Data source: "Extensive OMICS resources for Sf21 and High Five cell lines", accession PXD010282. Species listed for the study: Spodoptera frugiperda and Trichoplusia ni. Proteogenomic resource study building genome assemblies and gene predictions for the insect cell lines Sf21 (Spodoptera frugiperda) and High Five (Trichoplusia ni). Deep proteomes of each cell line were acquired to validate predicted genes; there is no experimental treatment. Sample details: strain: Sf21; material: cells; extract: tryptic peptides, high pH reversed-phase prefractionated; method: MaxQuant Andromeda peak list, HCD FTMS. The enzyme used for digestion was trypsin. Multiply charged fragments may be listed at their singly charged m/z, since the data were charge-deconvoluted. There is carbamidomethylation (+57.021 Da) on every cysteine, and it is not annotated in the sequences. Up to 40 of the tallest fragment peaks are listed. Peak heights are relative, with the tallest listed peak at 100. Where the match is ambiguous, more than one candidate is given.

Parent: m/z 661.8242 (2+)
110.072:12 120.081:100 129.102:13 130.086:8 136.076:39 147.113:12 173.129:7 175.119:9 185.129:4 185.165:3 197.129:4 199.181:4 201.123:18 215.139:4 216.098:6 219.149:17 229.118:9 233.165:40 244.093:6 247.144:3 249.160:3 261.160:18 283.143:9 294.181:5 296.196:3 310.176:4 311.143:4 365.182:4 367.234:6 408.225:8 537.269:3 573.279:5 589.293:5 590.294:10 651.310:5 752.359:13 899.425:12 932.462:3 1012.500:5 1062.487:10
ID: FLYFTNENFK
Confidence: 0.99
PTMs: none
Theoretical neutral mass: 1321.6343 Da
Backbone bonds with an ion: 8 of 9
Order taken from the database: F1-L2
Peak labels:
F immonium 120.081
y1-H2O+ 129.102
y1-NH3+ 130.086
Y immonium 136.076
y1+ 147.113
int(TN) 216.098
a2+ 233.165
int(NE) 244.093
b2+ 261.160
y2+ 294.181
y3+ 408.225
y4+ 537.269
y5+ 651.310
y6+ 752.359
y7+ 899.425
y8+ 1062.487